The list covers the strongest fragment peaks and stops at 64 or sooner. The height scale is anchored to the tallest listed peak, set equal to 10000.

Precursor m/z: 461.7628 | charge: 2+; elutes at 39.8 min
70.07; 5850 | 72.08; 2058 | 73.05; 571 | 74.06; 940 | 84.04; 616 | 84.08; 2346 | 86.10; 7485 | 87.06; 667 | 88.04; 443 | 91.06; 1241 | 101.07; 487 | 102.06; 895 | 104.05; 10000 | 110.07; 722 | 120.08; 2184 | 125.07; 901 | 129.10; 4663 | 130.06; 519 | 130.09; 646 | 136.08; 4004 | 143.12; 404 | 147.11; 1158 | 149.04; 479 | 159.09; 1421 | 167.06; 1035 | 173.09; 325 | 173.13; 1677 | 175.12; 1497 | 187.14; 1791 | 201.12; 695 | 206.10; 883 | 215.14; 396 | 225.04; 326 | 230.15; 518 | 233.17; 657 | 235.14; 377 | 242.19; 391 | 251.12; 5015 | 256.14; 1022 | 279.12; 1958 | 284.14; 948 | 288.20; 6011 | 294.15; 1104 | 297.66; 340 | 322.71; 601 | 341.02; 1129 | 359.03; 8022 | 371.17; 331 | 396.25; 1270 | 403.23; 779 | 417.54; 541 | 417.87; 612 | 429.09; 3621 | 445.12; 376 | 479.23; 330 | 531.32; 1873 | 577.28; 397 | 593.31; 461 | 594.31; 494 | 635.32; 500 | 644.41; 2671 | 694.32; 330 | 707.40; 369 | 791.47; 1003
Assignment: MFLKDLR [0.99]
Precursor mass error: +0.5 ppm
Share of listed intensity explained: 45%
Backbone bonds with an ion: 6 of 6
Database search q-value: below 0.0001
Organism: Homo sapiens
Measured neutral mass: 921.511 Da
Fragment assignments: y1 (175.12); y2 (288.20); y3 (403.23); y4 (531.32); y5 (644.41); y5(2+) (322.71); y6 (791.47); y6(2+) (396.25); b2 (279.12); b5 (635.32); a2 (251.12); internal LK (242.19); immonium K-NH3 (84.08); immonium L/I (86.10); immonium D (88.04); immonium M (104.05); immonium F (120.08)

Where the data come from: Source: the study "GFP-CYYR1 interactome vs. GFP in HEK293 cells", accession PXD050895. Organism(s): Homo sapiens. GFP-Trap pull-down from transfected HEK293 lysates, on-bead trypsin/LysC digestion, C18 StageTip desalting; nanoLC (50 cm C18, 91 min gradient) on Q Exactive HF-X, data-dependent top-20 HCD, label-free quantification. The sample: strain: HEK293; material: cell lysate; extract: GFP-Trap affinity pull-down. Protein digestion was performed with trypsin. Instrument and fragmentation method: Q Exactive HF-X, HCD.